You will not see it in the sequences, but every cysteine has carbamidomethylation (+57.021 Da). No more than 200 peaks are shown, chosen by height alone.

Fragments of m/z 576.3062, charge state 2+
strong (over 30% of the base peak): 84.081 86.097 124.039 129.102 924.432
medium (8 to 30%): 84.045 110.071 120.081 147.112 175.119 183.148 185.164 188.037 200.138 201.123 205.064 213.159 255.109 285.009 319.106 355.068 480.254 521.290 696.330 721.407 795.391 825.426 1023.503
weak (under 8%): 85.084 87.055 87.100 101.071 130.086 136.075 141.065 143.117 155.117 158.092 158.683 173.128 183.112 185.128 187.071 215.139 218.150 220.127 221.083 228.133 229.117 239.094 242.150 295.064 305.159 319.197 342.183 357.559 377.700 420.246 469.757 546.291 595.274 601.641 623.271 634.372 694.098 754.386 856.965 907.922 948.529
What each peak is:
* 175.119 = y1
* 480.254 = y4
* 595.274 = y5
* 696.330 = y6
* 795.391 = y7
* 924.432 = y8
* 1023.503 = y9
* 158.092 = y1-NH3
* 305.159 = y2-NH3
* 84.045 = E-H2O immonium
* 84.081 = K-NH3 immonium
* 120.081 = F immonium
* 85.084 = K-NH3 immonium M+1
Leading candidate: KVEVTDASFR
P(correct): 0.99
PTMs: none
Monoisotopic mass: 1150.5982 Da
Cleavages seen: 7 of 9
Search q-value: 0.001
Observed mass: 1150.598 Da
Residues the ladder does not order: A7-F9

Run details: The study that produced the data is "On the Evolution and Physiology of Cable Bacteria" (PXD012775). The sample was sourced from Candidatus Electronema. Conditions of this sample: material: freshwater sediment enrichment lysate. Cleavage enzyme: trypsin. MS instrument: Q Exactive. Fragments with a clear isotope pattern were recalculated as singly charged ions.